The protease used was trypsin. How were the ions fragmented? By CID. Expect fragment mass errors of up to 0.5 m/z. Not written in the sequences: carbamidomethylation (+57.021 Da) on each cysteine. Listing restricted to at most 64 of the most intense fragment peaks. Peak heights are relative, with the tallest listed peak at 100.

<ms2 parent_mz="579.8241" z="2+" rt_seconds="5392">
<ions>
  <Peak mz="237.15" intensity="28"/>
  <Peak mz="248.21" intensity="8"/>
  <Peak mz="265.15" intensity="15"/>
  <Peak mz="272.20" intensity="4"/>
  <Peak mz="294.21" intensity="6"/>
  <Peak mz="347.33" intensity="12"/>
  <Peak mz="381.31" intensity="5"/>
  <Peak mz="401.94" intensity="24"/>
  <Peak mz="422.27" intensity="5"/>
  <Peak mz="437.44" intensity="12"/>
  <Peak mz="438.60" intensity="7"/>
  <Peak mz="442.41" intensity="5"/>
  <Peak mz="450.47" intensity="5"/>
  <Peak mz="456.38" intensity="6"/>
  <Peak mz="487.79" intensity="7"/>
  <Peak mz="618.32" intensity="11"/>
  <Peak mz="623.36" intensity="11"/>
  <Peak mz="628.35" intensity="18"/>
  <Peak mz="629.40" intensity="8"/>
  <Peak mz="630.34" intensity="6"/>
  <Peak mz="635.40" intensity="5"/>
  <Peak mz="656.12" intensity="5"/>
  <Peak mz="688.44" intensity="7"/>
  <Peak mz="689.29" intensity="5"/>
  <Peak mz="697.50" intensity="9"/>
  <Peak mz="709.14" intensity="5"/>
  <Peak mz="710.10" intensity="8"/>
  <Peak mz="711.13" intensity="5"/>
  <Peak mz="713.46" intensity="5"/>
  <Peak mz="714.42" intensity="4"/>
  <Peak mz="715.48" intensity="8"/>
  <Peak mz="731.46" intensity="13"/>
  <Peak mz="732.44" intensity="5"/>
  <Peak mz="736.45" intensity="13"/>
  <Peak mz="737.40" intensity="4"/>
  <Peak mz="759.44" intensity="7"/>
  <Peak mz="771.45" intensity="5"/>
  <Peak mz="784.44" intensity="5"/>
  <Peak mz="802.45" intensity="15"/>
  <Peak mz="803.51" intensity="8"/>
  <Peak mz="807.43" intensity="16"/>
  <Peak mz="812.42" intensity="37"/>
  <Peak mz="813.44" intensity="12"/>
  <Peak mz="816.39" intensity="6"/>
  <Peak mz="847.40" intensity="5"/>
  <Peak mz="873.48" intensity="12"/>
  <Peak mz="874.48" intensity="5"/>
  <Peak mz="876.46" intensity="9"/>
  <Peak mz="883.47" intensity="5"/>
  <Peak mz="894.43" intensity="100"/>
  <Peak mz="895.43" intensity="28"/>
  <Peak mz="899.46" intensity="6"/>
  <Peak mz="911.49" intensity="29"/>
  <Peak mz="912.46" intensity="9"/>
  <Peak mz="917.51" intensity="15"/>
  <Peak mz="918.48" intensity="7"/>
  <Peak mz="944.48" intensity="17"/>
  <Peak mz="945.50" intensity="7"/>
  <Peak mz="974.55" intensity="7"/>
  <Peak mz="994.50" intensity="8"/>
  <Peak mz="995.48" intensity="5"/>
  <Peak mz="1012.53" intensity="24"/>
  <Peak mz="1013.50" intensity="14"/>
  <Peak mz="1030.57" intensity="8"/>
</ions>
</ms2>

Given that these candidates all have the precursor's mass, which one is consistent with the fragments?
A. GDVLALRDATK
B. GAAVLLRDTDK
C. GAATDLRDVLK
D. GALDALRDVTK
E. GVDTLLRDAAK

Pick D, GALDALRDVTK.

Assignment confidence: 90%
Marked peaks: 248.21: y2; 347.33: y3; 401.94: y7^2+; 618.32: y5; 697.50: b7; 713.46: y6-H2O; 731.46: y6; 732.44: y6 13C; 802.45: y7; 803.51: y7 13C; 812.42: b8; 813.44: b8 13C; 883.47: a9; 894.43: b9-NH3; 895.43: b9-NH3 13C; 899.46: y8-H2O; 911.49: b9; 912.46: b9 13C; 917.51: y8; 918.48: y8 13C; 994.50: b10-H2O; 1012.53: b10; 1013.50: b10 13C; 1030.57: y9